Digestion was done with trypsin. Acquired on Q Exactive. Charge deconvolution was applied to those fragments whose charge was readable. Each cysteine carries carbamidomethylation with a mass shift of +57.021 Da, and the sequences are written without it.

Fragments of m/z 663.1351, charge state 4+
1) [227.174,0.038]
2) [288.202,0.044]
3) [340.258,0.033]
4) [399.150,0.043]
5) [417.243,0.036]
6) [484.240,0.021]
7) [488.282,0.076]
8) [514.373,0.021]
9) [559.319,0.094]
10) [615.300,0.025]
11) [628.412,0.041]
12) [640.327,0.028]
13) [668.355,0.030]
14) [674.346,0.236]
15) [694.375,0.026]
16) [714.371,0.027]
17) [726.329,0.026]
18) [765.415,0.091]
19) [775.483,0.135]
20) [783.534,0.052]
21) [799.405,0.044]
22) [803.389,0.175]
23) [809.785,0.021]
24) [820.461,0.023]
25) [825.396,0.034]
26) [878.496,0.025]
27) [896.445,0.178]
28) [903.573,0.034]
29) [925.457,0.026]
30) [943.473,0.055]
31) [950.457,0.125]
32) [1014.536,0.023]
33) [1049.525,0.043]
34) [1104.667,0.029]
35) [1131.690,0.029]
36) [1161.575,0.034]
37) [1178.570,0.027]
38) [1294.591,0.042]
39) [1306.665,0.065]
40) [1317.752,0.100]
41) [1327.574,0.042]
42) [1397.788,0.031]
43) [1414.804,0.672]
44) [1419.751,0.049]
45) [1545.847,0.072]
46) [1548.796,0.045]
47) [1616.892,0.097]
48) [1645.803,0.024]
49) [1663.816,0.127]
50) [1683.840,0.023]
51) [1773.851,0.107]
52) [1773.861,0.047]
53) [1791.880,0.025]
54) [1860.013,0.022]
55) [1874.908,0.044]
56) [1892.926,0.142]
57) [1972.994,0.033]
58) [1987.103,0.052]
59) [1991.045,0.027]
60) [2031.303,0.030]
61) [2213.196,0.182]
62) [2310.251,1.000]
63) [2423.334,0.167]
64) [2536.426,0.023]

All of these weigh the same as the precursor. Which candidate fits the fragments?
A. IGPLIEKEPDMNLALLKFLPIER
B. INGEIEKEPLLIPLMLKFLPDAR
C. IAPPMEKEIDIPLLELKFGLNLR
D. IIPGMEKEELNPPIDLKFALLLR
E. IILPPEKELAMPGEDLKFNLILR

E
Matched b and y ions per candidate: 2 for A, 1 for B, 3 for C, 5 for D and 18 for E.

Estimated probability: 0.99
Ion assignments: {"2310.251": "y20", "1414.804": "y12", "2213.196": "y19", "2423.334": "y21", "775.483": "y6", "1317.752": "y11", "1616.892": "y14", "1545.847": "y13", "1987.103": "y17", "288.202": "y2", "399.150": "int(PGED)", "628.412": "y5", "227.174": "b2", "903.573": "y7", "340.258": "b3", "1397.788": "y12-17", "1104.667": "b10", "1131.690": "y9", "640.327": "int(PGEDLK)", "694.375": "int(PPEKEL)", "2536.426": "y22", "484.240": "int(PEKE)", "514.373": "y4"}